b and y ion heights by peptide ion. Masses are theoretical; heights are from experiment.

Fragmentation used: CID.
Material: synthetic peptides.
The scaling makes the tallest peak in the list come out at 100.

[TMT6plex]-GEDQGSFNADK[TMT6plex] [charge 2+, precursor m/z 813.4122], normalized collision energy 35
287.192 2 b1
376.276 65 y1
416.234 14 b2
455.745 1 y6^2
491.303 6 y2
531.261 100 b3
548.285 2 y8^2
562.340 6 y3
605.799 2 y9^2
659.320 13 b4
676.383 6 y4
716.341 7 b5
803.373 14 b6
823.451 6 y5
910.483 5 y6
950.442 5 b7
967.505 13 y7
1064.485 7 b8
1095.563 41 y8
1135.522 8 b9
1210.590 10 y9
1250.549 71 b10
1339.633 1 y10

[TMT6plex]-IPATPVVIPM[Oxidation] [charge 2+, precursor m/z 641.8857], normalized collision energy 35
263.106 54 y2
376.190 6 y3
475.258 3 y4
511.344 8 b3
612.392 1 b4
671.380 1 y6
808.513 5 b6
907.581 10 b7
1020.665 100 b8
1117.718 1 b9

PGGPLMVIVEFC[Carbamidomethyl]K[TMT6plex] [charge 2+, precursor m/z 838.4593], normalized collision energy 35
309.156 2 b4
376.276 17 y1
422.240 19 b5
536.306 26 y2
553.280 40 b6
627.843 1 y8^2
652.349 48 b7
683.375 50 y3
684.385 11 y9^2
732.911 5 y10^2
761.422 5 y11^2
765.433 42 b8
789.933 4 y12^2
812.417 66 y4
864.501 20 b9
911.486 80 y5
993.544 17 b10
1024.570 100 y6
1123.638 68 y7
1140.612 8 b11
1254.679 16 y8
1300.643 5 b12
1367.763 1 y9
1521.837 3 y11